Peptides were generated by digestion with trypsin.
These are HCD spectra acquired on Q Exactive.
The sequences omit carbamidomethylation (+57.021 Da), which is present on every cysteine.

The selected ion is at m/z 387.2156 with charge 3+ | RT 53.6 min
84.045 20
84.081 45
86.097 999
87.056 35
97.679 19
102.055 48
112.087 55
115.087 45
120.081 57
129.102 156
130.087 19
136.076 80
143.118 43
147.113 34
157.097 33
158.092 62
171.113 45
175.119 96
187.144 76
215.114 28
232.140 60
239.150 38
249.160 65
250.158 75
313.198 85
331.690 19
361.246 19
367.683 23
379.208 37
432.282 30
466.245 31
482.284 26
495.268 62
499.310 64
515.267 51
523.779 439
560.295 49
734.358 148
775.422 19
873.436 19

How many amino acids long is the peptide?
11 residues in total.

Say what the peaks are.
{"L/I immonium": 86.10, "N immonium": 87.06, "R-NH3 immonium": 112.09, "F immonium": 120.08, "int. GV-CO": 129.10, "a2": 143.12, "int. GV": 157.10, "y1-NH3": 158.09, "b2": 171.11, "y1": 175.12, "y2-NH3": 215.11, "y2": 232.14, "int. GVR": 313.20, "y7++": 367.68, "y3": 379.21, "y4": 466.25, "y9++": 495.27, "y10-NH3++": 515.27, "y10++": 523.78, "y7": 734.36, "y8-NH3": 873.44}

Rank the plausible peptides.
LGVRPGNSFGR
Confidence: very high, 99%
Other contenders: none found

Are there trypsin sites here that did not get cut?
Missed sites: 0.

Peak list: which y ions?
y1, y2, y3, y4, y7, y9 and y10.

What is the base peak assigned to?
The ion L/I immonium accounts for m/z 86.097: the immonium ion of leucine or isoleucine.

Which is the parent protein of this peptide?
Uncharacterized protein (LtaPh_0801200, A0A640KAH6, Leishmania tarentolae), residues 250 to 260.